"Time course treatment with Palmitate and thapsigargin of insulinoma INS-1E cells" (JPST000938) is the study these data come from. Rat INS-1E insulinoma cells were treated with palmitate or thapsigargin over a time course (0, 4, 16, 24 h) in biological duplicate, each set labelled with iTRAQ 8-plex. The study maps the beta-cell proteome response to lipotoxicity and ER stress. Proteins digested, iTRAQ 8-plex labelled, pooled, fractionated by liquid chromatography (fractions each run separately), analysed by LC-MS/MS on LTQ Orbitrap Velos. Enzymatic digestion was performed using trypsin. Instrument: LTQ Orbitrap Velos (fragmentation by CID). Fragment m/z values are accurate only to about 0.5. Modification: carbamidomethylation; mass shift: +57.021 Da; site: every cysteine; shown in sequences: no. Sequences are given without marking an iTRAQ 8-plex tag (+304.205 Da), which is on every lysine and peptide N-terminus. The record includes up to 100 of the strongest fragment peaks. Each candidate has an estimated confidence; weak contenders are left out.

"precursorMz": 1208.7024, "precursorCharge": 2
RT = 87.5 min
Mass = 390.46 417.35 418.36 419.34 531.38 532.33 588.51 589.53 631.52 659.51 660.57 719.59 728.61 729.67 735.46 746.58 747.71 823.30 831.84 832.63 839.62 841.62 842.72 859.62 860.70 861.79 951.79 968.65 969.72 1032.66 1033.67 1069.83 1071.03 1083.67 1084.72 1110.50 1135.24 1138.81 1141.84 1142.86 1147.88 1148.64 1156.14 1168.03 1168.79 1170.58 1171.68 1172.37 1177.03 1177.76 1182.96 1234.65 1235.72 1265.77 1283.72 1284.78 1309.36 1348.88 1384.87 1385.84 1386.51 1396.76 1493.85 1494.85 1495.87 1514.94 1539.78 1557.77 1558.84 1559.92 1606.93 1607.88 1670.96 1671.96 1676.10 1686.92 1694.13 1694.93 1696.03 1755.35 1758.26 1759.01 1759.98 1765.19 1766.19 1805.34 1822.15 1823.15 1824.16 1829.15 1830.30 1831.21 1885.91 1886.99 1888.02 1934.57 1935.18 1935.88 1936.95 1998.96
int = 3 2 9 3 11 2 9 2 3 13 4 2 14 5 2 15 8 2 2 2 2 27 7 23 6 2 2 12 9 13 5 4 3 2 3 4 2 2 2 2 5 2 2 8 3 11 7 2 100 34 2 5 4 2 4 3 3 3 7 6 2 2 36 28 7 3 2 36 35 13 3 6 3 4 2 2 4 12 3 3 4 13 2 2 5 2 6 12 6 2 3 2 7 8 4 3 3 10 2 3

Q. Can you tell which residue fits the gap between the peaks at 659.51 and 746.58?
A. A gap of 87.07 fits serine (S), residue mass 87.03.

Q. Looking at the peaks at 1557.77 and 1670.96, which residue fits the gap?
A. For a gap of 113.19, the match is leucine or isoleucine (L/I), with residue mass 113.08.

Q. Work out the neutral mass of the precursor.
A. 2415.390 Da, where the mass equals 2 times (m/z − 1.00728).

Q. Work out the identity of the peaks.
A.
* 390.46 = a1
* 418.36 = b1
* 419.34 = b1 isotope
* 531.38 = b2
* 532.33 = b2 isotope
* 588.51 = b3
* 589.53 = b3 isotope
* 631.52 = a4
* 659.51 = b4
* 660.57 = b4 isotope
* 728.61 = b5-H2O
* 729.67 = b5-H2O isotope
* 746.58 = b5
* 747.71 = b5 isotope
* 841.62 = b6-H2O
* 842.72 = b6-H2O isotope
* 859.62 = b6
* 860.70 = b6 isotope
* 1032.66 = y8
* 1033.67 = y8 isotope
* 1069.83 = b8
* 1182.96 = b9
* 1234.65 = y10
* 1235.72 = y10 isotope
* 1384.87 = b11
* 1385.84 = b11 isotope
* 1557.77 = y13
* 1558.84 = y13 isotope
* 1670.96 = y14

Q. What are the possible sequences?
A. LLGASLPLLSDEQLQLVM(ox)R
Match confidence: high
Also possible: nothing close